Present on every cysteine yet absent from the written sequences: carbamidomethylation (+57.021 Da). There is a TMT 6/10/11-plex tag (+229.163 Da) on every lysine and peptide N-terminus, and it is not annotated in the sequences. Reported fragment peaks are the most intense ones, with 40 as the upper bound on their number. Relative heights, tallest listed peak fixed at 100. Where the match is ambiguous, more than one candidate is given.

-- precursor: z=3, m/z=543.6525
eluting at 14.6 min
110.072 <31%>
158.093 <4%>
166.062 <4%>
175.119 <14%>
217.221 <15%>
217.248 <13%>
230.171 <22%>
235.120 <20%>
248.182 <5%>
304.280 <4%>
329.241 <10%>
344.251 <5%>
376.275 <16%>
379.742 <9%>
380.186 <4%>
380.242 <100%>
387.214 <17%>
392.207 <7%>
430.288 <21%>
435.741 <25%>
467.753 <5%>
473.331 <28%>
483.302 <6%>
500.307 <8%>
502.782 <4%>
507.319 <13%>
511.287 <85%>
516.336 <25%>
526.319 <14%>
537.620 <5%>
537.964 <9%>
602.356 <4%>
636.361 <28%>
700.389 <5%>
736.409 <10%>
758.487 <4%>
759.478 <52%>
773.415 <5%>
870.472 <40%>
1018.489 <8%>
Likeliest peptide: KGDPHEMK
Chance of being right: 99%
Modified residues: only the fixed ones
Formula: C63[13C]12H124N15[15N]3O19S
Theoretical neutral mass: 1627.9324 Da
Explained intensity: 52%
Bonds covered: 5 of 7
Neutral mass: 1627.936 Da
Peak assignments: imm H at 110.072, whole tag at 230.171, PH internal at 235.120, y1 at 376.275, b3^2 at 380.242, y4^2 at 387.214, y5^2 at 435.741, y2 at 507.319, y3 at 636.361, b3 at 759.478, y4 at 773.415, y5 at 870.472

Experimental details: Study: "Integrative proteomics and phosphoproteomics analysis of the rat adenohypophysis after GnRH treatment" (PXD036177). Material from Rattus norvegicus was analysed. Sample details: material: adenohypophysis; multiplexed conditions: negative control and GnRH (gonadorelin) treated. The protease here was trypsin. The instrument was Q Exactive HF, and the fragmentation method was HCD.